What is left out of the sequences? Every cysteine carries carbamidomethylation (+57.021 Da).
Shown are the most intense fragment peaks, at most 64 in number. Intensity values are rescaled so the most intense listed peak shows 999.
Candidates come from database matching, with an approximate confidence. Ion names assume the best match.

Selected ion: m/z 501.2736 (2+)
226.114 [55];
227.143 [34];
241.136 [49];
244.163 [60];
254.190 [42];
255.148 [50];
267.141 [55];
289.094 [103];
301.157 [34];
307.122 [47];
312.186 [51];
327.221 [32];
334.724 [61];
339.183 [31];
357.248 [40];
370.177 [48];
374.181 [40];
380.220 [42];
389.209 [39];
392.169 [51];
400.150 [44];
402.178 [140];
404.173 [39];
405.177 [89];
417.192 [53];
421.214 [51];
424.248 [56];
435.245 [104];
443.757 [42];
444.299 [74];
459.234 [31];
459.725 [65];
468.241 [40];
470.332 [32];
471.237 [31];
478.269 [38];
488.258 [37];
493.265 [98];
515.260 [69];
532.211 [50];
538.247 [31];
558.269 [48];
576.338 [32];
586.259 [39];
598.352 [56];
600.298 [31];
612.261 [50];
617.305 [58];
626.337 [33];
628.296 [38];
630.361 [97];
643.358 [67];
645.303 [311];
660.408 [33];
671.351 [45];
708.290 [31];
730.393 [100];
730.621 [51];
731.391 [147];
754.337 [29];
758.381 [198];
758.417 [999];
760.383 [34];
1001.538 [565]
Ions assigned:
244.163,y2 +PK
357.248,y3 +L
470.332,y4 +L
630.361,y5 +C
758.417,y7 +GA
443.757,y8++ +K
301.157,b3 +DKG
532.211,b5 +AC
645.303,b6 +L
758.381,b7 +L
227.143,y2-NH3
435.245,y8-NH3++
226.114,b2-H2O
617.305,a6
1001.538,p
289.094,int GAC
402.178,int GACL
417.192,int KGAC
Interpretation: DKGACLLPK
Assignment confidence: almost certain, 99%
Modifications: only the fixed ones
Theoretical neutral mass: 1000.5376 Da
Precursor error: -4.9 ppm
Matched intensity: 57%
Bonds covered: 7 of 8
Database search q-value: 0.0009
Residues whose order the peaks leave open: P8-K9

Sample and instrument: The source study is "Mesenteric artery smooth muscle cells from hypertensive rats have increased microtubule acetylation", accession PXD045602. The sample comes from Rattus norvegicus. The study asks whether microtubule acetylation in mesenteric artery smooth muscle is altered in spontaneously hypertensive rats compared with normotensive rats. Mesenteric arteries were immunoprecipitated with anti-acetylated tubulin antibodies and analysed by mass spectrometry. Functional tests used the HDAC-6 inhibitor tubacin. The digesting enzyme was trypsin. Data were collected on timsTOF Pro. Multiply charged fragments may be listed at their singly charged m/z, since the data were charge-deconvoluted.